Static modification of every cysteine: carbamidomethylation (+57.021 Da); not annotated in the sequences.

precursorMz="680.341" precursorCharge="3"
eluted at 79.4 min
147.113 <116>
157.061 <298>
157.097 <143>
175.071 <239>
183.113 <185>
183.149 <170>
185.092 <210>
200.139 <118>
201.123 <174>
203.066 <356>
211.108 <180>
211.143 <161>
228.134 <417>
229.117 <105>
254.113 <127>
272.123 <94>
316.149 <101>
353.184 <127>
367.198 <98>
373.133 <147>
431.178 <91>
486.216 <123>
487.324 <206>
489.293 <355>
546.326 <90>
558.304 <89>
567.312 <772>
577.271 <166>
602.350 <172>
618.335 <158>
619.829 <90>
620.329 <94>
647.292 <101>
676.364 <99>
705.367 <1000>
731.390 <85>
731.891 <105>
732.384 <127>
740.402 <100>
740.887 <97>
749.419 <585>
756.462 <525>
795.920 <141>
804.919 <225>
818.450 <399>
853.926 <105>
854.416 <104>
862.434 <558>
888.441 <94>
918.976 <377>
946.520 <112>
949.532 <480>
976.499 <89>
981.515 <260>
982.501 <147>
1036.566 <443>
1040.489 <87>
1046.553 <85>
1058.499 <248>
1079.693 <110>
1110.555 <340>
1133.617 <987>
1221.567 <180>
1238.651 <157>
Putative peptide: SDLDEQLKEYISEWRK (almost certain)
Monoisotopic mass: 2038.0007 Da
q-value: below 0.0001
Fragment matches:
y1 147.11
y3 489.29
y4 618.34
y5 705.37
y5++ 353.18
y6 818.45
y7 981.52
y8 1110.56
y9 1238.65
y9++ 619.83
y11++ 740.40
y12++ 804.92
y13++ 862.43
y14++ 918.98
y15++ 976.50
b2 203.07
b3 316.15
b4 431.18
b9 1058.50
b10 1221.57
y11-H2O++ 731.39
y11-NH3++ 731.89
y12-H2O++ 795.92
y13-NH3++ 853.93
b9-H2O 1040.49
a2 175.07
internal-IS-H2O 183.11
internal-IS 201.12
internal-DL 229.12
internal-DEQ 373.13
internal-LDEQ 486.22
y9++ isotope 620.33
Further peaks fit a co-eluting peptide: INPSSIFDIQVK, 2+, precursor 680.88. Ions: b2 228.13, y4 487.32, y5 602.35, y6 749.42, y8 949.53, y9 1036.57, y10 1133.62

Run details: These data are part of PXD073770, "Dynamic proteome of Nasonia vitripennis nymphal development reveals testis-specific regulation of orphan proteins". Taxonomy: Nasonia vitripennis. The proteins were cleaved with trypsin. Data were collected on Q Exactive HF.